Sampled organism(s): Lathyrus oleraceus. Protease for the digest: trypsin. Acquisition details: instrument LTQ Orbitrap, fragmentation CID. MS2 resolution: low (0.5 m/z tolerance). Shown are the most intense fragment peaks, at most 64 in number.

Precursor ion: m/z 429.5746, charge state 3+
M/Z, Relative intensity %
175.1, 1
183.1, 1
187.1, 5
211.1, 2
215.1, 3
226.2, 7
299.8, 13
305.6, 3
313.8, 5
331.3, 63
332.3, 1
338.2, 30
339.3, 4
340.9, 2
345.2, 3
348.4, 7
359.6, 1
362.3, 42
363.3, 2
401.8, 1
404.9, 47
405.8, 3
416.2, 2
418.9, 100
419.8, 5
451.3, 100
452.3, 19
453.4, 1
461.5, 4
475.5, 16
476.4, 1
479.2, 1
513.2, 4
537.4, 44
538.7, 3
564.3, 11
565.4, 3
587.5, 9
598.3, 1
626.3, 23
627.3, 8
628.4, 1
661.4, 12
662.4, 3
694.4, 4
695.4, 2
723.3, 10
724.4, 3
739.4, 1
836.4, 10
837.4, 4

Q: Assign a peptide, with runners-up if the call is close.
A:
- LPHMFPIIYR (prob. 0.99)

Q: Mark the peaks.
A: y1 +R at 175.1; y2 +Y at 338.2; y3 +I at 451.3; y3^2+ at 226.2; y4 +I at 564.3; y5 +P at 661.4; y5^2+ at 331.3; y6^2+ +F at 404.9; y8^2+ +HM at 538.7; y9^2+ +P at 587.5; b2 +LP at 211.1; b5 +HMF at 626.3; b5^2+ at 313.8; b6 +P at 723.3; b6^2+ at 362.3; b7 +I at 836.4; b7^2+ at 418.9; b8^2+ +I at 475.5; y3 isotope at 452.3; y4 isotope at 565.4; b5 isotope at 627.3; y5 isotope at 662.4; b6 isotope at 724.4; b7 isotope at 837.4

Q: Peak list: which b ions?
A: b2, b5, b6, b7 and b8.

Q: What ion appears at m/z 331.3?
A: The ion observed at m/z 331.3 is y5^2+. It represents the last 5 residues (PIIYR), charge 2+.

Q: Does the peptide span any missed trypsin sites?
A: Zero.

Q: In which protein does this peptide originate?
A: Nodule-specific cysteine-rich peptide G12 (A0A7T8DV29, Pisum sativum), residues 64 to 73; it is shared, with other genes numbering 1.